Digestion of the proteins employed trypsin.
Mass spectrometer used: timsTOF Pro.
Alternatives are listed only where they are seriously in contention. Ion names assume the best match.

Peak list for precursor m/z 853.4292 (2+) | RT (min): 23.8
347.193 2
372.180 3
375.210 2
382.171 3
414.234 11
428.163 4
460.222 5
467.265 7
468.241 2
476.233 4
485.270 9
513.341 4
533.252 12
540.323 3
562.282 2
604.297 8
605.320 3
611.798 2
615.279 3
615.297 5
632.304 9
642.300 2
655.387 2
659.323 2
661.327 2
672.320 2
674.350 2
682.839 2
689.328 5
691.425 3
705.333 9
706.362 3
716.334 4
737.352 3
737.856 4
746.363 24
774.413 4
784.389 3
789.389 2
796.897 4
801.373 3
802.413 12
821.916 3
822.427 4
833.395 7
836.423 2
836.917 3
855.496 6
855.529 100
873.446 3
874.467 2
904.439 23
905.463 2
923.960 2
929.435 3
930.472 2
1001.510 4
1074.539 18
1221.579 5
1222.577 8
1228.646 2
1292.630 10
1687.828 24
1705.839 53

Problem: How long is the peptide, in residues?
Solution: The peptide is 17 residues long.

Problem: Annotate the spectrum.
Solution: {"y_3": 347.193, "y_4": 476.233, "y_5": 533.252, "y_6": 604.297, "y_7": 705.333, "y_8": 833.395, "y_9": 904.439, "y_11": 1074.539, "y_12": 1221.579, "y_13": 1292.630, "y_15(2+)": 746.363, "y_16(2+)": 796.897, "b_4": 414.234, "b_5": 485.270, "b_6": 632.304, "b_7": 689.328, "b_8": 802.413, "b_9": 873.446, "b_10": 1001.510, "y_15-H2O(2+)": 737.352, "y_15-NH3(2+)": 737.856, "b_5-H2O": 467.265, "b_5-NH3": 468.241, "b_6-NH3": 615.279, "b_8-H2O": 784.389, "a_8": 774.413, "precursor": 1705.839, "y_12+i": 1222.577}

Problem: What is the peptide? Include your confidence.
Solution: LTQAAM[+15.9949]GIAQTAGEEAK - confident

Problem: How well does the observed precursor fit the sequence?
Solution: The error is +5.0 ppm, given a calculated m/z of 853.4249.

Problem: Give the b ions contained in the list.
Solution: b4, b5, b6, b7, b8, b9 and b10.

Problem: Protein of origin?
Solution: BMFP membrane fusogenic protein (CCNA_00526, A0A0H3C618), residues 14 to 30.